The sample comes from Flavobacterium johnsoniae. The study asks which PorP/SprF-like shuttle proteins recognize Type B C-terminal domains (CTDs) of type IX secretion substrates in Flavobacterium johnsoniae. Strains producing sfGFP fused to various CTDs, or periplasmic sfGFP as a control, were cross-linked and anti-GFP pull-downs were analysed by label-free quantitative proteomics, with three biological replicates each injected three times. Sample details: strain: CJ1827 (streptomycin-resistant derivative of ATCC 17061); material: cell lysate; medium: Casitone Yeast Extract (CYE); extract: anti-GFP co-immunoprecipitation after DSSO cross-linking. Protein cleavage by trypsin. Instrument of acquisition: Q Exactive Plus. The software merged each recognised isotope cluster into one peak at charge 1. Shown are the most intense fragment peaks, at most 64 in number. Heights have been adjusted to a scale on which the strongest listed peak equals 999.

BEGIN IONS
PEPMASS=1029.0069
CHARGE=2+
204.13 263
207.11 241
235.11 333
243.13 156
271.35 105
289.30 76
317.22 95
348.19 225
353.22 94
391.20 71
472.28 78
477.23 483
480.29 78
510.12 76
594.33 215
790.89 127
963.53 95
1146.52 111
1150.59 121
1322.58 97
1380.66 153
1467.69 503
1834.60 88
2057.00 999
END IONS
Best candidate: SFIEISDDKEDAINYLGK (firm, 99%)
PTMs: none; Formula: C91H141N21O33; Bonds covered: 10 of 17; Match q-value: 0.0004; Order taken from the database: S1-F2, K9-I13, G17-K18
Labelled peaks: {"y2": 204.13, "a2": 207.11, "b2": 235.11, "internal IE": 243.13, "y3": 317.22, "b3": 348.19, "internal INY": 391.20, "b4": 477.23, "y4": 480.29, "y5": 594.33, "y14^2": 790.89, "b10-H2O": 1146.52, "y10": 1150.59, "y12": 1380.66, "y13": 1467.69, "parent": 2057.00}